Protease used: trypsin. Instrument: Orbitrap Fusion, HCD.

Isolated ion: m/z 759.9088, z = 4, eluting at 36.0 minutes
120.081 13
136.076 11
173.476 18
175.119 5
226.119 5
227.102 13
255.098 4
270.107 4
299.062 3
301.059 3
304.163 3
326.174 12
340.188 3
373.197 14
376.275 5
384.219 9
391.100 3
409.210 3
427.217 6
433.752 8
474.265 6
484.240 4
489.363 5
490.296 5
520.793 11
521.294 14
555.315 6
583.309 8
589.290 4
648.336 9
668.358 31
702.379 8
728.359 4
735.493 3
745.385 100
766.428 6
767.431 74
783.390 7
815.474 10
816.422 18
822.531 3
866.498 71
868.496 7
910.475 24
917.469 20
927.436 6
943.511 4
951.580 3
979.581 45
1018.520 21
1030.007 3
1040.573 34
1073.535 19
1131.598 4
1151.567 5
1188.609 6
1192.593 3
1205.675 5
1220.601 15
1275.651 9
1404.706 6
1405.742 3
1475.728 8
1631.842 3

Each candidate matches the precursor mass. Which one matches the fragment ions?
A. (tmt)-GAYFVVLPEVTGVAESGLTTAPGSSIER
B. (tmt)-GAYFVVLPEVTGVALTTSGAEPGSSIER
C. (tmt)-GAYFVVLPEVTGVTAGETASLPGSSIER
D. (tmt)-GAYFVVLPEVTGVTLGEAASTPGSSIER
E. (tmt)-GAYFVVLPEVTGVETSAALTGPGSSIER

Candidate A.

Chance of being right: 0.99
Ion assignments:
120.08 immonium F
136.08 immonium Y
175.12 y1
226.12 int APG
227.10 int PE
304.16 y2
340.19 int LPE
373.20 y7++
427.22 int PEVT
484.24 int PEVTG
521.29 b3
583.31 int PEVTGV
648.34 y6
668.36 b4
728.36 y7-NH3
745.39 y7
767.43 b5
816.42 y8
866.50 b6
917.47 y9
979.58 b7
1018.52 y10
1131.60 y11
1188.61 y12
1205.68 b9
1275.65 y13
1404.71 y14
1475.73 y15
1631.84 y17